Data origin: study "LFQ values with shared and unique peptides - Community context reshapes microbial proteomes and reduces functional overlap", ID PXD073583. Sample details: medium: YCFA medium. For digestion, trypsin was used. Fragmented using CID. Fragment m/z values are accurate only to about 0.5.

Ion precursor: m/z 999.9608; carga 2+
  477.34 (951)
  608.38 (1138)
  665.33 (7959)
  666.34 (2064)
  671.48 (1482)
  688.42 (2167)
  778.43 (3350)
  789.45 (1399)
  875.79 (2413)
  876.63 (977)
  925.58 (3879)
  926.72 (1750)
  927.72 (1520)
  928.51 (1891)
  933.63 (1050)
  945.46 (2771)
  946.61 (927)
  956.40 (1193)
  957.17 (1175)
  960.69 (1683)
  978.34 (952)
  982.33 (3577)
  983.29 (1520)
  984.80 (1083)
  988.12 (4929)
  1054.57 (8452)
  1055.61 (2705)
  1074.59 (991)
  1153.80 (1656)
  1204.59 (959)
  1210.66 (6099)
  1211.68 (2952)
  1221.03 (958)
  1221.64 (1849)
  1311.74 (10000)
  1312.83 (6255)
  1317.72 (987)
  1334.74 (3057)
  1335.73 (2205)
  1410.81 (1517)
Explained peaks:
y12: 1311.74
y9: 1054.57
y6: 665.33
y12 13C: 1312.83
y11: 1210.66
y8: 925.58
y7: 778.43
b12: 1334.74
y11 13C: 1211.68
b9: 945.46
y9 13C: 1055.61
b12 13C: 1335.73
b6: 688.42
y6 13C: 666.34
b9-NH3: 928.51
b11: 1221.64
y8 13C: 926.72
y13: 1410.81
b6-NH3: 671.48
b7: 789.45
y5: 608.38
b10: 1074.59
b12-NH3: 1317.72
b11-NH3: 1204.59
y4: 477.34
b9 13C: 946.61
Top candidate: MVDENVTGVEFIGMNTDK [99%]
Mods: none
Elemental formula: C84H135N21O31S2
Calculated monoisotopic mass: 1997.9074 Da
Mass error: -0.2 ppm
Matched intensity: 76%
Bonds covered: 9 of 17
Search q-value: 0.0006
Species: Butyrivibrio fibrisolvens
Observed mass: 1997.907 Da
Order taken from the database: M1-N5, G8-V9, N15-K18